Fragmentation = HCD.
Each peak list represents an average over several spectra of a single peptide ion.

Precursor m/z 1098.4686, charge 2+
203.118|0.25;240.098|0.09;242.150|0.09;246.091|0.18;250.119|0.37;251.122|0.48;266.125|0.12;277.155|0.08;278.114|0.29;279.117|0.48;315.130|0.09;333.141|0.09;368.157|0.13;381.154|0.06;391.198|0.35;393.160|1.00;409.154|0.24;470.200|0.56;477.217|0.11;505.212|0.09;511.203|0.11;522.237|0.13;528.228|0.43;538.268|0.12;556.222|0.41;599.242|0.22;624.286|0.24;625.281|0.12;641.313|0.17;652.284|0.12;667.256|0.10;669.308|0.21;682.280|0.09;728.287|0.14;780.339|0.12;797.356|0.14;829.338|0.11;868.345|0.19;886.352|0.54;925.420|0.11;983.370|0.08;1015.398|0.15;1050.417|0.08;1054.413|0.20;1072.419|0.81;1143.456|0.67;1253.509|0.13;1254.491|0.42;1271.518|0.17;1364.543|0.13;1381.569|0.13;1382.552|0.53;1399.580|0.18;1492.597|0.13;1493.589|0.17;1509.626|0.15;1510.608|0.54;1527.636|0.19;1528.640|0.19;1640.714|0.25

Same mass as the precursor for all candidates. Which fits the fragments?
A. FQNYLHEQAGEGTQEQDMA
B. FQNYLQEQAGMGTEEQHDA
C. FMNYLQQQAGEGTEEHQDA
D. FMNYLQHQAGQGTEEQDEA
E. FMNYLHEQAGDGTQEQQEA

Option C, FMNYLQQQAGEGTEEHQDA. Matched fragment ions of the b and y series: 0 for A, 5 for B, 18 for C, 8 for D and 8 for E.

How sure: very strong, 99%
Peak annotations: 393.160: b3, 1072.419: y10, 1143.456: y11, 470.200: y4, 1510.608: y14-NH3, 886.352: y8, 1382.552: y13-NH3, 279.117: b2, 251.122: a2, 528.228: a4, 1254.491: y12-NH3, 556.222: b4, 250.119: internal NY-CO, 391.198: internal NYL, 278.114: internal NY, 1640.714: y15, 409.154: internal MNY, 599.242: y5, 669.308: b5, 1054.413: y10-H2O, 868.345: y8-H2O, 1528.640: y14 iso1, 1527.636: y14, 246.091: internal MN, 1399.580: y13, 1271.518: y12, 641.313: a5, 1015.398: y9, 1509.626: y14-H2O, 728.287: y6, 1381.569: y13-H2O, 1253.509: y12-H2O, 522.237: internal MNYL, 780.339: b6-NH3, 266.125: internal HQ, 652.284: b5-NH3, 829.338: y7, 925.420: b7, 242.150: internal LQ, 333.141: y3, 315.130: y3-H2O, 277.155: internal YL, 381.154: internal HQD